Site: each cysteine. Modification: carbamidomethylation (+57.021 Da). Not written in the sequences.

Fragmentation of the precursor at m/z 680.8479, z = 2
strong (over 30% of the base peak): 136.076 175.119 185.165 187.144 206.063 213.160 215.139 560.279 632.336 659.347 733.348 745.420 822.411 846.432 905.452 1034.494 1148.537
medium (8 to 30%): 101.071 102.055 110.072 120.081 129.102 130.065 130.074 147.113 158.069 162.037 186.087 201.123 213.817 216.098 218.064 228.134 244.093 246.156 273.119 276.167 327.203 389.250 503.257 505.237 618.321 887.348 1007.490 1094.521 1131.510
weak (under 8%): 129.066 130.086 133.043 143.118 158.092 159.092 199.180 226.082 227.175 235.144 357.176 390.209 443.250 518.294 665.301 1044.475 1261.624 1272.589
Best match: VLNECLNEITR [very strong, 99%]
Modifications: only the fixed ones
Elemental formula: C56H97N17O20S
Error: -0.3 ppm
Measured neutral mass: 1359.681 Da
Residues whose order the peaks leave open: none
Labelled peaks:
immonium E 102.06
immonium C(cam) 133.04
y1-NH3 158.09
y1 175.12
a2 185.17
b2 213.16
y2 276.17
b3 327.20
int. LNE 357.18
y3 389.25
y4 518.29
y5 632.34
y6 745.42
y7 905.45
y8 1034.49
y9-NH3 1131.51
y9 1148.54
y10 1261.62

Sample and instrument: Sample from Nicotiana benthamiana. Recorded for this sample: material: leaf; extract: streptavidin-enriched biotinylated proteins; treatment: biotin labelling; method: Q Exactive HF, top7; pooled peak list. The peptides come from proteins digested with trypsin. Peaks come from MaxQuant's processed lists, in which most multiply charged fragments are given as 1+.